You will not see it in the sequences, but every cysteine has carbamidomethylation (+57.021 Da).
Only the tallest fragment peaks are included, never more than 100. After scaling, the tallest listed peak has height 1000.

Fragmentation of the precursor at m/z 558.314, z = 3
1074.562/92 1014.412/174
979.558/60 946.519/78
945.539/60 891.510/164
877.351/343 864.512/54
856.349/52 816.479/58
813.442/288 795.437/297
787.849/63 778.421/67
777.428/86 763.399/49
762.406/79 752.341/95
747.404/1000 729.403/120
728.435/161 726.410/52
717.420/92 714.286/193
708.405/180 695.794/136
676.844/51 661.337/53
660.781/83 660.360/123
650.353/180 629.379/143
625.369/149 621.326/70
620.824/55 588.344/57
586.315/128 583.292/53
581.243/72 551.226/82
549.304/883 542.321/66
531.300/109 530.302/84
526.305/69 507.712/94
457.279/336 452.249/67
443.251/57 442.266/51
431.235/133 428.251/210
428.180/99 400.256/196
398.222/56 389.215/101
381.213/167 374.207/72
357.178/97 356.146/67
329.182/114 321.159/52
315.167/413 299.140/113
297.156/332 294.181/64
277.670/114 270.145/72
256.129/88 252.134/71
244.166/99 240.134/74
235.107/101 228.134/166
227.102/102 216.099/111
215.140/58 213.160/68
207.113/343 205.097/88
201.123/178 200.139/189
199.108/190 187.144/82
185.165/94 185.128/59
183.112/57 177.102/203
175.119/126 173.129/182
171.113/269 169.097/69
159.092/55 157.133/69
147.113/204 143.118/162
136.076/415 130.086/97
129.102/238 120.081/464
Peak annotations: 147.113 y1+ | 294.181 y2+ | 381.213 y3+ | 452.249 y4+ | 549.304 y5+ | 650.353 y6+ | 747.404 y7+ | 374.207 y7++ | 457.279 b4+ | 277.670 b5++ | 625.369 b6+ | 726.410 b7+ | 813.442 b8+ | 129.102 y1-H2O+ | 130.086 y1-NH3+ | 531.300 y5-H2O+ | 729.403 y7-H2O+ | 240.134 b2-NH3+ | 120.081 b2-H2O++ | 708.405 b7-H2O+ | 795.437 b8-H2O+ | 398.222 b8-H2O++ | 252.134 internal PAT-H2O | 256.129 internal PAS | 270.145 internal PAT | 329.182 internal QSL | 357.178 internal PATS
Matches:
1. KQSLPATSIPTPASFK (prob. 0.99)
Modifications: none
Elemental formula: C76H125N19O23
Matched intensity: 39%
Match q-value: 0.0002
Protein's organism: Homo sapiens
Measured neutral mass: 1671.920 Da
Residues whose order the peaks leave open: K1-L4

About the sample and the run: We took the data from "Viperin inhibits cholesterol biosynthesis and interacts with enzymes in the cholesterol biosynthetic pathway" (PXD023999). Origin (species): Homo sapiens. Sample details: strain: HEK293T; material: cells; genotype: 3x-FLAG-viperin overexpression; treatment: anti-FLAG pull-down; extract: anti-FLAG immunoprecipitation. Digested with trypsin. Note that the data were acquired on Orbitrap Fusion with HCD fragmentation.